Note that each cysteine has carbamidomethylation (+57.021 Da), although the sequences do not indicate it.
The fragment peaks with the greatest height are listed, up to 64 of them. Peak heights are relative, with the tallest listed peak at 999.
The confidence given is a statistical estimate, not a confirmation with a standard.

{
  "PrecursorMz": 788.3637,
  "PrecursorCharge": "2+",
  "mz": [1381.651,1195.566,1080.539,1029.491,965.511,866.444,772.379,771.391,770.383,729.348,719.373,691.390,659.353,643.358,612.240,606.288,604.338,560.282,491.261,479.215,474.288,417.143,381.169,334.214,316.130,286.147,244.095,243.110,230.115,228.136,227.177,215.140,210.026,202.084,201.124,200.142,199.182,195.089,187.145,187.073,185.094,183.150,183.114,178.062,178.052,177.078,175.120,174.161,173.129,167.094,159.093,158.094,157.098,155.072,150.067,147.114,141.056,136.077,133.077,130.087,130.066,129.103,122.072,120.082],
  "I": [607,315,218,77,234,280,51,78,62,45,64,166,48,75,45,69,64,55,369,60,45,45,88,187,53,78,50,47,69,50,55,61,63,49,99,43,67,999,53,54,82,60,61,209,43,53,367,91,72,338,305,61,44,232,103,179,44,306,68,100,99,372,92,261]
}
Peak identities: imm F at 120.082; y1-NH3 at 158.094; imm W at 159.093; a2 at 167.094; y1 at 175.120; b2-H2O at 177.078; b2 at 195.089; TQ internal at 230.115; b3 at 381.169; WDD internal at 417.143; y4 at 491.261; y5 at 606.288; y6 at 719.373; y7 at 866.444; y8 at 965.511; y9 at 1080.539; y10 at 1195.566; y11 at 1381.651
Peptide matches:
* GHWDDVFLDSTQR: 99%
Modified residues: none
Chemical formula: C69H98N20O23
Error: +0.9 ppm
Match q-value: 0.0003
Species: Homo sapiens
Neutral mass: 1574.713 Da
Order not fixed by the main ion series: G1-H2, S10-Q12

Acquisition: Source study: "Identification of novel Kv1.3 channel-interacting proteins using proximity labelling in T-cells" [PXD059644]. The sample comes from Homo sapiens. The sample: strain: Jurkat clone E6-1; material: cells; medium: RPMI-1640 with 10% FBS. Digested with trypsin. Data acquired on Q Exactive. Processing: isotope clusters collapsed and converted to charge 1; other peaks left as measured.